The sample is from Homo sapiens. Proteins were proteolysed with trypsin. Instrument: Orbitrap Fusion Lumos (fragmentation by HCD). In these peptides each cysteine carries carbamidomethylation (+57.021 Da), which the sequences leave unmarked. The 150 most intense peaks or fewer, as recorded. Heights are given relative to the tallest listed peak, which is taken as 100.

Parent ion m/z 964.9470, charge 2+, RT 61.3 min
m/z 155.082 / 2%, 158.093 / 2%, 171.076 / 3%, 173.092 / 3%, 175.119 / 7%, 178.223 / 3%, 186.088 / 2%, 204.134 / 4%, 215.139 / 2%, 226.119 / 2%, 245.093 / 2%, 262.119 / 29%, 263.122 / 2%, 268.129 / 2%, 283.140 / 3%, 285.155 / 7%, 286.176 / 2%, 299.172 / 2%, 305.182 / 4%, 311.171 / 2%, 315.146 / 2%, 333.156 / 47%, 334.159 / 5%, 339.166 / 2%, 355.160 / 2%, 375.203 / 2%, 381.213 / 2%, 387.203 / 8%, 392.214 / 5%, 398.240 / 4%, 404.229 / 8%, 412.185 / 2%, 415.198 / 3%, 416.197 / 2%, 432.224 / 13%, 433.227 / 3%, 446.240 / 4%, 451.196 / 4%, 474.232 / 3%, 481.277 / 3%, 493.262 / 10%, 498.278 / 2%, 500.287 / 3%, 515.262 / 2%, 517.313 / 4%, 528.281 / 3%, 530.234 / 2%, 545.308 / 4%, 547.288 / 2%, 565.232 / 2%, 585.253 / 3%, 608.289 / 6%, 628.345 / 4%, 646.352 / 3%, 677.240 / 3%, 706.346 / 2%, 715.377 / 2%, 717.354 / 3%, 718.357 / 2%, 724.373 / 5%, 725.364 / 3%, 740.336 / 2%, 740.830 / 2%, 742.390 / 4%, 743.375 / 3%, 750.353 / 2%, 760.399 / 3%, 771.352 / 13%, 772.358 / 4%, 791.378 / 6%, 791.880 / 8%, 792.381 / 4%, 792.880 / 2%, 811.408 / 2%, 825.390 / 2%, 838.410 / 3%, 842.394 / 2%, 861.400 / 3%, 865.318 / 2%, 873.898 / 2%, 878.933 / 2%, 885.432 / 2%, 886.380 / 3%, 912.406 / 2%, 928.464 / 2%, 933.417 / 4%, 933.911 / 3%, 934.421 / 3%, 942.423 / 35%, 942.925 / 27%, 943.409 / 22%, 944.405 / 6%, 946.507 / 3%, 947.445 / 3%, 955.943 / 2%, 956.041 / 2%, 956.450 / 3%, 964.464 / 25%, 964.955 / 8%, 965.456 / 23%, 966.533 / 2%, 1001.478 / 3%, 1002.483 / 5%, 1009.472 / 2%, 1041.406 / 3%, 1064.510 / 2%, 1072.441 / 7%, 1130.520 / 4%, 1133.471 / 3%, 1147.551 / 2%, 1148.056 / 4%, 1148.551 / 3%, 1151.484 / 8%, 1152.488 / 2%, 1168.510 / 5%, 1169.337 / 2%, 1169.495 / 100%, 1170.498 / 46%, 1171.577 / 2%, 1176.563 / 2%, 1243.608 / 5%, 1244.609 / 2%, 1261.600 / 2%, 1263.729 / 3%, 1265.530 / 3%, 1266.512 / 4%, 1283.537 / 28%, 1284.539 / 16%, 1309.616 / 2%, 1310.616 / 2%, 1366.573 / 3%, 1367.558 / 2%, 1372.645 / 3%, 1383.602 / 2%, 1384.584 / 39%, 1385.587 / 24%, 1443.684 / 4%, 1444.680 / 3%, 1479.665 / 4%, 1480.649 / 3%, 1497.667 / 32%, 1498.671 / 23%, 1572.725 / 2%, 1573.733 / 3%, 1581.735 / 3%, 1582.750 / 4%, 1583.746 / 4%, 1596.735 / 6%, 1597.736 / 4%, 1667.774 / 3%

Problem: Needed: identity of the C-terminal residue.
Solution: K (lysine).

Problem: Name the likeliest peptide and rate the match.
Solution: FNAVLTNPQ[Deamidated]GDYDTSTGK
Conf.: almost certain

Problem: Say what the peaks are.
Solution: 158.093 = internal NA-CO | 186.088 = internal NA | 204.134 = y2 | 215.139 = internal LT | 245.093 = b2-NH3 | 262.119 = b2 | 263.122 = b2 13C | 285.155 = internal NAV | 305.182 = y3 | 315.146 = b3-H2O | 333.156 = b3 | 334.159 = b3 13C | 392.214 = y4 | 398.240 = internal NAVL | 404.229 = a4 | 415.198 = b4-NH3 | 416.197 = b4-NH3 13C | 432.224 = b4 | 433.227 = b4 13C | 493.262 = y5 | 517.313 = a5 | 528.281 = b5-NH3 | 545.308 = b5 | 585.253 = y11++ | 608.289 = y6 | 628.345 = b6-H2O | 646.352 = b6 | 677.240 = internal PQ[Deamidated]GDYD | 740.336 = y14-H2O++ | 742.390 = b7-H2O | 743.375 = b7-NH3 | 760.399 = b7 | 771.352 = y7 | 772.358 = y7 13C | 825.390 = y16-H2O++ | 886.380 = y8 | 943.409 = y9 | 944.405 = y9 13C | 955.943 = p-H2O++ | 956.450 = p-H2O++ 13C | 1072.441 = y10 | 1151.484 = y11-H2O | 1152.488 = y11-H2O 13C | 1169.495 = y11 | 1170.498 = y11 13C | 1265.530 = y12-H2O | 1266.512 = y12-NH3 | 1283.537 = y12 | 1284.539 = y12 13C | 1366.573 = y13-H2O | 1367.558 = y13-NH3 | 1384.584 = y13 | 1385.587 = y13 13C | 1479.665 = y14-H2O | 1480.649 = y14-NH3 | 1497.667 = y14 | 1498.671 = y14 13C | 1596.735 = y15 | 1597.736 = y15 13C | 1667.774 = y16

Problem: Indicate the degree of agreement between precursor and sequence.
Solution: By calculation the m/z is 964.9473, which means an error of -0.3 ppm.

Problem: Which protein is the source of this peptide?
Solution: Complement C1q subcomponent subunit C (C1QC, P02747), residues 140 to 157.